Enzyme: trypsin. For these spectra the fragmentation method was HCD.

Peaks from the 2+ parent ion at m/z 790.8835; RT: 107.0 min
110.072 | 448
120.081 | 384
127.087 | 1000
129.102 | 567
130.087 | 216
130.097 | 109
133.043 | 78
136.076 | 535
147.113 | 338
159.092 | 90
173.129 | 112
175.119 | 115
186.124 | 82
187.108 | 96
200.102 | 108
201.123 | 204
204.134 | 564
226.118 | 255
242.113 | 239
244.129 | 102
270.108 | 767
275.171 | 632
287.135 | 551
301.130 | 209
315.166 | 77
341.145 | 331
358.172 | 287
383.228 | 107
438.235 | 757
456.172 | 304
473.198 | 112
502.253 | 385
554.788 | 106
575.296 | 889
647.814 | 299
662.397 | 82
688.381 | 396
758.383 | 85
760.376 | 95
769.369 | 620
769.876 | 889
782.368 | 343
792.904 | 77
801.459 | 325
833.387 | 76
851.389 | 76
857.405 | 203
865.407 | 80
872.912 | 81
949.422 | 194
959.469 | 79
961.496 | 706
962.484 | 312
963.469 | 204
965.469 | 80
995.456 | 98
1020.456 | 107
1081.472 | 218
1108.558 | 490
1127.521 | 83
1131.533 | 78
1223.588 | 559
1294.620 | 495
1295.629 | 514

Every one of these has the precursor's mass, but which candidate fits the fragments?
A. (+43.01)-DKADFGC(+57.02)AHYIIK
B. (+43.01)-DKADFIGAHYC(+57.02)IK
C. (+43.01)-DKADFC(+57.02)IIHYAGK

Candidate C, (+43.01)-DKADFC(+57.02)IIHYAGK. For the b and y ions, the match counts are 10 for A, 10 for B and 16 for C.

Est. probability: 99%
Peak assignments:
110.07,imm(H)
120.08,imm(F)
129.10,y1-H2O+
130.09,y1-NH3+
133.04,imm(C(cam))
136.08,imm(Y)
147.11,y1+
186.12,y2-H2O+
187.11,y2-NH3+
204.13,y2+
270.11,b2-NH3+
275.17,y3+
287.14,b2+
301.13,int. HY
315.17,int. KAD
341.15,b3-NH3+
358.17,b3+
438.24,y4+
456.17,b4-NH3+
473.20,b4+
554.79,y9++
575.30,y5+
647.81,y11++
688.38,y6+
782.37,parent-NH3++
801.46,y7+
961.50,y8+
1108.56,y9+
1223.59,y10+
1294.62,y11+
1295.63,y11+ isotope